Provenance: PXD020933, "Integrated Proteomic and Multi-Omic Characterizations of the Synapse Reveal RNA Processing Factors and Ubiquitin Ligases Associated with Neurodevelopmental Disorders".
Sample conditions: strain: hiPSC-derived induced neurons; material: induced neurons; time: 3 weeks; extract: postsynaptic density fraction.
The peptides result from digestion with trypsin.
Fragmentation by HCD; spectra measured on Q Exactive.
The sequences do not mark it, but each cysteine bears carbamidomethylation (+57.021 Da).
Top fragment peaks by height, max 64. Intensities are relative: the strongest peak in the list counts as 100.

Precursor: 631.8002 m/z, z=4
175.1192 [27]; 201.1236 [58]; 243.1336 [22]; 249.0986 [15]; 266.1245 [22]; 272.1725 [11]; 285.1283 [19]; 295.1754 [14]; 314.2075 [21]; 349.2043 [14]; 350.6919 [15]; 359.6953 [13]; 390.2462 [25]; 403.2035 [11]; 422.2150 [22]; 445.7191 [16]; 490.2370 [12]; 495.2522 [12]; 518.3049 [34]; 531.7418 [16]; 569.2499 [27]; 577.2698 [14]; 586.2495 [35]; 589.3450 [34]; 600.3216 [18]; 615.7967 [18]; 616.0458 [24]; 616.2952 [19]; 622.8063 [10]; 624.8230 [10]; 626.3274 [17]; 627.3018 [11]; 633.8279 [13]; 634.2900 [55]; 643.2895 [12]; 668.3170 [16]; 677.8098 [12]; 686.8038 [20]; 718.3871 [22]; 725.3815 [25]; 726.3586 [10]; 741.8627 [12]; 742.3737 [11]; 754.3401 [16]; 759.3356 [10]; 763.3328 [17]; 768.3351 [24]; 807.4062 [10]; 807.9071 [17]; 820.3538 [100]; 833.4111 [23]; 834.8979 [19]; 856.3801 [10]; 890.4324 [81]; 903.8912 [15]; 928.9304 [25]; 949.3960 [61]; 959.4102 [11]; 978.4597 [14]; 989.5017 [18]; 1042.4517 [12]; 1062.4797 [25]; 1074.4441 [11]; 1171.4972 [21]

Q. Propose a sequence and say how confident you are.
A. HQGVM(+15.99)VGMGQ(+0.98)KDSYVGDEAQSKR 0.90

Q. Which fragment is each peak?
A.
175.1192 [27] [y1]; 201.1236 [58] [n/a]; 243.1336 [22] [n/a]; 249.0986 [15] [b2-NH3]; 266.1245 [22] [b2]; 272.1725 [11] [n/a]; 285.1283 [19] [b5++]; 295.1754 [14] [y5++]; 314.2075 [21] [n/a]; 349.2043 [14] [n/a]; 350.6919 [15] [y6-H2O++]; 359.6953 [13] [y6++]; 390.2462 [25] [y3]; 403.2035 [11] [int. GVM(+15.99)V]; 422.2150 [22] [b4]; 445.7191 [16] [y8++]; 490.2370 [12] [n/a]; 495.2522 [12] [y9++]; 518.3049 [34] [y4]; 531.7418 [16] [n/a]; 569.2499 [27] [b5]; 577.2698 [14] [n/a]; 586.2495 [35] [n/a]; 589.3450 [34] [y5]; 600.3216 [18] [n/a]; 615.7967 [18] [parent-CH4SO++++]; 616.0458 [24] [parent-CH4SO++++ isotope]; 616.2952 [19] [parent-CH4SO++++ 2nd isotope]; 622.8063 [10] [n/a]; 624.8230 [10] [n/a]; 626.3274 [17] [n/a]; 627.3018 [11] [n/a]; 633.8279 [13] [n/a]; 634.2900 [55] [n/a]; 643.2895 [12] [b12++]; 668.3170 [16] [b6]; 677.8098 [12] [y12++]; 686.8038 [20] [b13++]; 718.3871 [22] [y6]; 725.3815 [25] [n/a]; 726.3586 [10] [n/a]; 741.8627 [12] [y13++]; 742.3737 [11] [n/a]; 754.3401 [16] [n/a]; 759.3356 [10] [b14-H2O++]; 763.3328 [17] [n/a]; 768.3351 [24] [b14++]; 807.4062 [10] [n/a]; 807.9071 [17] [n/a]; 820.3538 [100] [n/a]; 833.4111 [23] [y7]; 834.8979 [19] [y15++]; 856.3801 [10] [b8]; 890.4324 [81] [y8]; 903.8912 [15] [b17++]; 928.9304 [25] [y17++]; 949.3960 [61] [n/a]; 959.4102 [11] [b18-H2O++]; 978.4597 [14] [y18++]; 989.5017 [18] [y9]; 1042.4517 [12] [b10]; 1062.4797 [25] [n/a]; 1074.4441 [11] [n/a]; 1171.4972 [21] [n/a]

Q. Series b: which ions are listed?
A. b2, b4, b5, b6, b8, b10, b12, b13, b14 and b17.

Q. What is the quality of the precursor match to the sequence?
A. The calculated m/z equals 631.7943; accordingly, the error equals +9.3 ppm.